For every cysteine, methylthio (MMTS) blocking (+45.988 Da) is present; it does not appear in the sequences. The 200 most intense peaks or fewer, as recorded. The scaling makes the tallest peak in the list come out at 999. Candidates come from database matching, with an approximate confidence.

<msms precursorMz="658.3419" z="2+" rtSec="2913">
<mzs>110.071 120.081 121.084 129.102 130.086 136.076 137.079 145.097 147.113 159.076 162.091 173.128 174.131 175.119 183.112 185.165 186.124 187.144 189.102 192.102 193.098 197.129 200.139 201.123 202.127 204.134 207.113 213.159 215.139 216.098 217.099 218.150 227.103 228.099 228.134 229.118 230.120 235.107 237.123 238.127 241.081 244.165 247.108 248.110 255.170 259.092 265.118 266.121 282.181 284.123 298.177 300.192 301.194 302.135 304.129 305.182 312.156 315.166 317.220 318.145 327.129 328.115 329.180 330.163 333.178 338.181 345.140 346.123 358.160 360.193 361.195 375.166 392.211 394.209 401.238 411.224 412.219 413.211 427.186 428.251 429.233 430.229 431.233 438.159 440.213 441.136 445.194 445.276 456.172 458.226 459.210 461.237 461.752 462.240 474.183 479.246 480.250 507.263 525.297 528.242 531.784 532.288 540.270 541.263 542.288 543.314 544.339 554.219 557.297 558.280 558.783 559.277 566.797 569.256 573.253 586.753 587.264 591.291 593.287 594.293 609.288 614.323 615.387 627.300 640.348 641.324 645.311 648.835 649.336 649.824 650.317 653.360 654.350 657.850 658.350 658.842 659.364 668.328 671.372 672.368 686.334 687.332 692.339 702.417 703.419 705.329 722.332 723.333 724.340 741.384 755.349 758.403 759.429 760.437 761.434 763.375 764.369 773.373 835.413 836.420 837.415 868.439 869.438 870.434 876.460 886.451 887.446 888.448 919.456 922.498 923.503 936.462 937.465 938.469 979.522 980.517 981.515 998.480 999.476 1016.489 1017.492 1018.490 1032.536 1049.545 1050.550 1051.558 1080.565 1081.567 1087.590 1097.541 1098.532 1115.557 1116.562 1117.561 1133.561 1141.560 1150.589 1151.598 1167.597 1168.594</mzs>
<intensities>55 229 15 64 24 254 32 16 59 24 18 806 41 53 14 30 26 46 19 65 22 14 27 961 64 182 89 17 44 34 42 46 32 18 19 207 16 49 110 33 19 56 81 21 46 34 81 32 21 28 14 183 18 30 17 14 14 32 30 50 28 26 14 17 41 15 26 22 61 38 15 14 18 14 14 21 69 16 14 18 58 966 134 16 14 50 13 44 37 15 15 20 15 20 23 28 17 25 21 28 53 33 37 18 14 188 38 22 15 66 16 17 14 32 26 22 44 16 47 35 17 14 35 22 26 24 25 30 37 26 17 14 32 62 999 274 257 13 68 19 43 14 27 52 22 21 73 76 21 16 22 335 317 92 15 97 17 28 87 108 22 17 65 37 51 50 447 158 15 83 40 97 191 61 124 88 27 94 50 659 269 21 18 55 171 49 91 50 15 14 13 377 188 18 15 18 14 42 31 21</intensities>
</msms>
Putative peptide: SLVEESQLPEGK
Probability: 0.99
Modified residues: none; Theoretical neutral mass: 1314.6667 Da; Explained intensity: 52%; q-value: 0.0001; Taxon: Rattus norvegicus; Measured neutral mass: 1314.669 Da
Labelled peaks: 129.102 y(1)-H2O, 130.086 y(1)-NH3, 147.113 y(1), 173.128 a(2), 174.131 a(2) 13C, 183.112 b(2)-H2O, 185.165 internal LV-CO, 186.124 y(2)-H2O, 201.123 b(2), 202.127 b(2) 13C, 204.134 y(2), 213.159 internal LV, 216.098 internal SQ, 227.103 internal PE, 229.118 internal VE, 230.120 internal VE 13C, 241.081 internal EE-H2O, 259.092 internal EE, 282.181 b(3)-H2O, 284.123 internal PEG, 300.192 b(3), 301.194 b(3) 13C, 315.166 y(3)-H2O, 327.129 internal ESQ-H2O, 328.115 internal EES-H2O, 329.180 internal SQL, 333.178 y(3), 345.140 internal ESQ, 346.123 internal EES, 358.160 internal VEE, 401.238 a(4), 411.224 b(4)-H2O, 412.219 y(4)-H2O, 429.233 b(4), 430.229 y(4), 431.233 y(4) 13C, 445.194 internal VEES, 458.226 internal ESQL, 474.183 internal EESQ, 540.270 b(5)-H2O, 543.314 y(5), 558.280 b(5), 627.300 b(6)-H2O, 645.311 b(6), 649.336 precursor-H2O++, 649.824 precursor-NH3++, 653.360 y(6)-H2O, 654.350 y(6)-NH3, 671.372 y(6), 741.384 y(7)-NH3, 755.349 b(7)-H2O, 758.403 y(7), 773.373 b(7), 868.439 b(8)-H2O, 886.451 b(8), 887.446 y(8), 888.448 y(8) 13C, 998.480 y(9)-H2O, 999.476 y(9)-H2O 13C, 1016.489 y(9), 1017.492 y(9) 13C, 1018.490 y(9) 13C2, 1097.541 y(10)-H2O, 1115.557 y(10), 1116.562 y(10) 13C, 1117.561 y(10) 13C2

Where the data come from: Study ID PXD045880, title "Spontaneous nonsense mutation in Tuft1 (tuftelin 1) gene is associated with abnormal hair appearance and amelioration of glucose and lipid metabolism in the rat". Source species: Rattus norvegicus. Sample conditions: strain: BXH6 recombinant inbred; material: liver; genotype: Tuft1 nonsense mutant. Protein cleavage by trypsin. Fragment spectra were generated by HCD and measured on Orbitrap Exploris 480.